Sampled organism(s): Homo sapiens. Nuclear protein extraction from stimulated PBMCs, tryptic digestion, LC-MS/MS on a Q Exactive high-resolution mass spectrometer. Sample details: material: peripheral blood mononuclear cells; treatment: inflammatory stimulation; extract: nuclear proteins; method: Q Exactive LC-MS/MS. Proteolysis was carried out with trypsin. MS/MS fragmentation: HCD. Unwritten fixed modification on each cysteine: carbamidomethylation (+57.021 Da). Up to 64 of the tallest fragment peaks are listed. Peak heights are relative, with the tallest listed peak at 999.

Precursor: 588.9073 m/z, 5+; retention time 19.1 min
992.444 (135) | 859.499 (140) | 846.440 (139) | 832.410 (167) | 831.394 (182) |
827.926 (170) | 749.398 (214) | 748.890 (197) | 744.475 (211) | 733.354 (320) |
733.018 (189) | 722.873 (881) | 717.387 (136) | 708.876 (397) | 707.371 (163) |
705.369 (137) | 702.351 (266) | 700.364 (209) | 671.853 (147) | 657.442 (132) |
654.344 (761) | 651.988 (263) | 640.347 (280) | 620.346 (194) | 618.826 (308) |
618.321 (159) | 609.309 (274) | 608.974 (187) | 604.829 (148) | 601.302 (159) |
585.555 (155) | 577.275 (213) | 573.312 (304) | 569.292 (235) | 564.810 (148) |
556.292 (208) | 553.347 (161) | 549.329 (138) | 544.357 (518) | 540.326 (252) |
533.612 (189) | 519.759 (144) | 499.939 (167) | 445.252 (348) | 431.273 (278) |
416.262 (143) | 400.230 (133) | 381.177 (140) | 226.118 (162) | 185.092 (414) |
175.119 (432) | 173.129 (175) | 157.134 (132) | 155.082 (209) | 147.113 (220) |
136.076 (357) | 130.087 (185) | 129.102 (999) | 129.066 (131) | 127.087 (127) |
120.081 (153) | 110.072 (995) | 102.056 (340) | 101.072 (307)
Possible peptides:
  RGAGAGGPREEVVAHPGPEEQDSLLQRK [99%]
Mods: none
Elemental formula: C123H202N42O42
Share of listed intensity explained: 55%
Backbone bonds with an ion: 15 of 27
Protein: Histone-lysine N-methyltransferase 2B (KMT2B, Q9UMN6)
Location: 1047-1074
Protein's organism: Homo sapiens
Precursor neutral mass: 2939.500 Da
Order not shown by the fragments: R1-E11, P18-E19, Q26-R27
Interpreted peaks: y1 (147.113), y3 (431.273), y4 (544.357), y5 (657.442), y6 (744.475), y7 (859.499), y11++ (671.853), y12++ (700.364), y13++ (748.890), b11++ (519.759), b12++ (569.292), b13++ (618.826), b14++ (654.344), b15++ (722.873), b17+++ (533.612), b19+++ (608.974), b20+++ (651.988), b22+++ (733.018), y1-H2O (129.102), y1-NH3 (130.087), PGPE internal (381.177), immonium Q (101.072), immonium E (102.056), immonium H (110.072), b19+++ iso1 (609.309), b22+++ iso1 (733.354), y13++ iso1 (749.398)